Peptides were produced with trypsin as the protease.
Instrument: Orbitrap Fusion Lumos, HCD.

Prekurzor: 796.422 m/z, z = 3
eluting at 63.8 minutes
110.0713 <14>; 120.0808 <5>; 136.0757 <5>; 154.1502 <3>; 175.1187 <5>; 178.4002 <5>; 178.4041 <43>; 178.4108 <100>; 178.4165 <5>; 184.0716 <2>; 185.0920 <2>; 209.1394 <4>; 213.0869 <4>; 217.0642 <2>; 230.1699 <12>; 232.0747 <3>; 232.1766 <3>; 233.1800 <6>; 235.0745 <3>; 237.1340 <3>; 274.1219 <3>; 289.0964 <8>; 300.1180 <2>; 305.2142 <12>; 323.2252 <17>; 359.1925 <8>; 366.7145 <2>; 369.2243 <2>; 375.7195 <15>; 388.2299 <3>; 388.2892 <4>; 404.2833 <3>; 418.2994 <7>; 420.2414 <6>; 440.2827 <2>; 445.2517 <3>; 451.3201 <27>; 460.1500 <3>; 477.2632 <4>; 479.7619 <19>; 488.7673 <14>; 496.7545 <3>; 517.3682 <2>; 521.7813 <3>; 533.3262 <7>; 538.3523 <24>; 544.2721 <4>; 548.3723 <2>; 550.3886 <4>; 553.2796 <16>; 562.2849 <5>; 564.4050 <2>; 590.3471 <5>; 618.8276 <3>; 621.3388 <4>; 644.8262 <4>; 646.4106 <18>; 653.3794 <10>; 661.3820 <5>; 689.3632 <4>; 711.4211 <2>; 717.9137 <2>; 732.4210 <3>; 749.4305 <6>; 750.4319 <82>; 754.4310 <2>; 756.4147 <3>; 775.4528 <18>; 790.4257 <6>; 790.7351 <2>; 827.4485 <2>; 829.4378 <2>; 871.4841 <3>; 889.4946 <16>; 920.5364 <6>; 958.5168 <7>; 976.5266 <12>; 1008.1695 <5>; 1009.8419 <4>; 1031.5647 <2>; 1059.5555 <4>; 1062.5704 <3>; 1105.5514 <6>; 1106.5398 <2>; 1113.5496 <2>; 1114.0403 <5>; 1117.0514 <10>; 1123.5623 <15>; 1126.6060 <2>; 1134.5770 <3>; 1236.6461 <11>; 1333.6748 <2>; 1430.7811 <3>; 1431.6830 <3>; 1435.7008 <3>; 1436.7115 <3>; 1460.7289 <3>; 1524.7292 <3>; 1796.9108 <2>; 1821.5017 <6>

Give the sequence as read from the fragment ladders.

The precursor m/z of 796.422 at charge 3+ translates to a neutral mass of 2386.244 Da.

y series from the C-terminal end, starting value H2O + H+ (19.018):
y1 451.3201: +432.3023 = K(+304.21)
y2 538.3523: +87.0322 = S
y3 653.3794: +115.0271 = D
y4 750.4319: +97.0525 = P
y6 920.5364: +170.1045 = a mass that would fit A + V, or G + L/I
Intact peptide (MH+) less the final y ion: 1466.72 = a gap that this step does not resolve

b ions in order from the N-terminus, measured from a proton (1.007):
b1 420.2414: +419.2341 = D with the terminal +304.21
b2 533.3262: +113.0848 = L/I
b3 646.4106: +113.0844 = L/I
b4 775.4528: +129.0422 = E
b5 889.4946: +114.0418 = N
b6 976.5266: +87.0320 = S
b7 1123.5623: +147.0357 = M(+15.99)
b8 1236.6461: +113.0838 = L/I
b? 1524.7292: +288.0831 = a mass that would fit C(+57.02) + Q

Given the precursor mass, the b ion at 1236.6461 and the y ion at 920.5364 break bonds that are 231.08 apart: a mass that would fit A + C(+57.02)
Given the precursor mass, the b ion at 1524.7292 and the y ion at 920.5364 break bonds that are 57.01 apart: G
Given the precursor mass, the b ion at 1524.7292 and the y ion at 750.4319 break bonds that are 113.10 apart: L/I

The steps fix [TMTpro]-DLLENSM[Oxidation]L[gap 231.08]GLPDSK[TMTpro], where a mass stands for residues that they leave open. Any L could be I.

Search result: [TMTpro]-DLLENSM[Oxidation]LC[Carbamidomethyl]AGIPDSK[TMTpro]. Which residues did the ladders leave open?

Gap 231.08 -> C[Carbamidomethyl]A (231.068)
Calculated mass 2386.237 Da; observed 2386.244 Da.

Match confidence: secure, 99%
Interpreted peaks: y1 451.3201, y2 538.3523, y3 653.3794, y4 750.4319, y4++ 375.7195, y6 920.5364, b1 420.2414, b2 533.3262, b3 646.4106, b4 775.4528, b5 889.4946, b6 976.5266, b7 1123.5623, b8 1236.6461, b11 1524.7292, y4-H2O 732.4210, y4-H2O++ 366.7145, y8-NH3 1134.5770, b5-H2O 871.4841, b6-H2O 958.5168, b7-H2O 1105.5514, b7-NH3 1106.5398, b11-CH4SO 1460.7289, C[Carbamidomethyl]AG internal 289.0964, PDS internal 300.1180, cleaved tag 305.2142